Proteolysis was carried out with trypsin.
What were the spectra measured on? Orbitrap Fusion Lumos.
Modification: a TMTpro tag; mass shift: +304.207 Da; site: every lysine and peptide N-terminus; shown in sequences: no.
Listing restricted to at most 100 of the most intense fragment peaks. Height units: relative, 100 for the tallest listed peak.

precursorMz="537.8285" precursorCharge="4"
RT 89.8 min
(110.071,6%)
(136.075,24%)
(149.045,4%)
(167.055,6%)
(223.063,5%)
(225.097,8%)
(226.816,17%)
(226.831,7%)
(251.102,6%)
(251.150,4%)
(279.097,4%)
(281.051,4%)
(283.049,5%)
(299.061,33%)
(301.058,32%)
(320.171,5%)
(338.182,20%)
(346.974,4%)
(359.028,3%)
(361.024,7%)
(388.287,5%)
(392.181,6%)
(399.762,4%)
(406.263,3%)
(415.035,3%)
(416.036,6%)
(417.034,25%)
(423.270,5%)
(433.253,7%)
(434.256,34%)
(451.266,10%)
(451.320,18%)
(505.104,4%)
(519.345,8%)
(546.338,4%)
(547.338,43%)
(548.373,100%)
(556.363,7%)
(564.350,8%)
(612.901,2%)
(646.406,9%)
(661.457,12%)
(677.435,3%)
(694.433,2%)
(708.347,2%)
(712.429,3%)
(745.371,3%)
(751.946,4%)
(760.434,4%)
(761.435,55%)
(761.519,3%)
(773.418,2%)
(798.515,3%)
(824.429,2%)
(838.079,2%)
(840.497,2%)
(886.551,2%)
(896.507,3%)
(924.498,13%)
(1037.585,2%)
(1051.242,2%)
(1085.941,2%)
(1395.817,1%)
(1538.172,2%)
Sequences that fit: {"EIVDYLLLSHLPK": 0.99}
PTMs: only the fixed ones
Molecular formula: C89[13C]14H168N18[15N]4O26
Calculated mass: 2147.2851 Da
Bond coverage: 10 of 12
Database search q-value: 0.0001
Precursor neutral mass: 2147.285 Da
Residues whose order the peaks leave open: L7-S9
Labelled peaks:
- 110.071: H immonium
- 136.075: Y immonium
- 225.097: internal SH
- 251.102: internal DY-CO
- 251.150: internal HL
- 279.097: internal DY
- 320.171: internal LSH-H2O
- 338.182: internal LSH
- 392.181: internal DYL
- 399.762: y4++
- 406.263: a1
- 434.256: b1
- 451.266: internal LLSH
- 451.320: y1
- 519.345: a2
- 547.338: b2
- 548.373: y2
- 556.363: y7++
- 612.901: y8++
- 646.406: b3
- 661.457: y3
- 694.433: y9++
- 751.946: y10++
- 761.435: b4
- 798.515: y4
- 840.497: b12-H2O++
- 896.507: a5
- 924.498: b5
- 1037.585: b6